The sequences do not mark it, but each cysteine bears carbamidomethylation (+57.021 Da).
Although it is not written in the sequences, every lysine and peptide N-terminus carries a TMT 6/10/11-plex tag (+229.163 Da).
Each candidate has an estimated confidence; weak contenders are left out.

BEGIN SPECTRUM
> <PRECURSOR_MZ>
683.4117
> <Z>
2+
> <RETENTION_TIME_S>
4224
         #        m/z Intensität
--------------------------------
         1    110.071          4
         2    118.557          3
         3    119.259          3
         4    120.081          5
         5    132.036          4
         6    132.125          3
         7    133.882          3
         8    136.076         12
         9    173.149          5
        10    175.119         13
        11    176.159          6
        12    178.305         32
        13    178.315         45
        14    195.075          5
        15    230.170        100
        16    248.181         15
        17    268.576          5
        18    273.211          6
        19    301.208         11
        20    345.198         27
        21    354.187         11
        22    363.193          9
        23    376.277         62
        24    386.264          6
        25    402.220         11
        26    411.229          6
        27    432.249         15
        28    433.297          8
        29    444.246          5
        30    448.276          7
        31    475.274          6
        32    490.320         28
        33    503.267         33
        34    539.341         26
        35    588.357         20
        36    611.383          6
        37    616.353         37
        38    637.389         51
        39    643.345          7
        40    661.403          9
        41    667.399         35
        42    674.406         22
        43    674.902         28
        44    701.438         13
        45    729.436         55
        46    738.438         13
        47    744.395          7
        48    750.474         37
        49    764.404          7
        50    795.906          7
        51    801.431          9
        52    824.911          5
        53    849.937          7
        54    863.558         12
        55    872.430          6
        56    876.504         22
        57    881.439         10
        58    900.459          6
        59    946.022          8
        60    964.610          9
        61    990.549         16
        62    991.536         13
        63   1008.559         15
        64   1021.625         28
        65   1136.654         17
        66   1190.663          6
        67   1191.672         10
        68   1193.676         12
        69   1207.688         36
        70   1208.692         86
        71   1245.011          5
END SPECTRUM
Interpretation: DGTLLFNK
ID confidence: firm, 99%
Competing matches: none close
Modified residues: only the fixed ones
Molecular formula: C57[13C]8H106N12[15N]2O17
Error: +1.4 ppm
Matched intensity: 50%
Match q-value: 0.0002
Order not fixed by the main ion series: none
Identified fragments: [(230.170, "whole tag"), (376.277, "y1"), (729.436, "b5"), (637.389, "y3"), (616.353, "b4"), (750.474, "y4"), (503.267, "b3"), (1021.625, "y7"), (674.902, "prec-NH3^2+"), (490.320, "y2"), (345.198, "b1"), (674.406, "prec-H2O^2+"), (876.504, "b6"), (588.357, "a4"), (990.549, "b7"), (701.438, "a5"), (863.558, "y5"), (402.220, "b2"), (964.610, "y6"), (475.274, "a3"), (120.081, "immonium F")]
Probably co-isolated: AMPNTLM(+15.99)FRPADGNETAGAYK (4+), giving b2 432.249, y2 539.341, b4 643.345, y4 667.399, y5 738.438, b5 744.395

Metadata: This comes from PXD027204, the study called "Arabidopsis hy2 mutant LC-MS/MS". Species: Arabidopsis thaliana. Sample conditions: strain: Col-4; material: seedlings; genotype: wild type; medium: half-strength Murashige and Skoog, 1% sucrose, agar; fraction: 5. Proteins were subjected to digestion with trypsin. Measured on Orbitrap Fusion Lumos (HCD).